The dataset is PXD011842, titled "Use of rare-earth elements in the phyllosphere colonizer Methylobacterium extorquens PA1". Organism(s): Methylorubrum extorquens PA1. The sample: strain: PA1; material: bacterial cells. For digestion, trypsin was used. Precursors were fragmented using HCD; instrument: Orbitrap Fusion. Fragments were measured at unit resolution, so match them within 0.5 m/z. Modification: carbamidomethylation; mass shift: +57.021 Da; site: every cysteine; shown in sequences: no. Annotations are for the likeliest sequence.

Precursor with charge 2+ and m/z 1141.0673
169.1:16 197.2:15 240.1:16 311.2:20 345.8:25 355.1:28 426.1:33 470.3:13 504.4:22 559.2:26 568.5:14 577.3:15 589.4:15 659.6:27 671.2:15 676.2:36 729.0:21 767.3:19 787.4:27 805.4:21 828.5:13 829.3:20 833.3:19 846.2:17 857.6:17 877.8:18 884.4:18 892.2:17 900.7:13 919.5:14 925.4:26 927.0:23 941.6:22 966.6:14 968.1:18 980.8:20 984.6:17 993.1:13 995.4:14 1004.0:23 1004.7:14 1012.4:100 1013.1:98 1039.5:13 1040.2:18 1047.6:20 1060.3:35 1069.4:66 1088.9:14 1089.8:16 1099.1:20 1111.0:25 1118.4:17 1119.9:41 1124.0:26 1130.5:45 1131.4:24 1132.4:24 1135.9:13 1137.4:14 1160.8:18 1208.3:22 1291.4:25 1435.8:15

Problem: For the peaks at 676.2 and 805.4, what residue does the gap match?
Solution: Measured gap 129.2 versus residue mass 129.0: a match to glutamate (E).

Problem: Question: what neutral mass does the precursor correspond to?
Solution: From (m/z − 1.00728) × 2 we get 2280.120 Da.

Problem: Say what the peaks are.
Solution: b2-H2O (240.1); b3 (355.1); a4 (426.1); y5 (504.4); b5 (568.5); y7 (676.2); y8 (805.4); b7-NH3 (829.3); b7 (846.2); y16^2+ (857.6); y19^2+ (1012.4); y10 (1047.6); y20^2+ (1069.4); y14 (1435.8)

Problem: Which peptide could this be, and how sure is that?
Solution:
#1 [Carbamyl]-TLPVNDYSSTIELEGDGAKTK: 85%

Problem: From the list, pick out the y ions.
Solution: y5, y7, y8, y10, y14, y16, y19 and y20.

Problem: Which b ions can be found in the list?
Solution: b3, b5 and b7.

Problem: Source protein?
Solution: MxaD family protein (TK0001_4135, A0A2N9ATS0), residues 119 to 139 (other genes whose proteins hold it: 2).

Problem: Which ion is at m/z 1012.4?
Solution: You are looking at y19^2+ at m/z 1012.4, which corresponds to the last 19 residues (PVNDYSSTIELEGDGAKTK), charge 2+.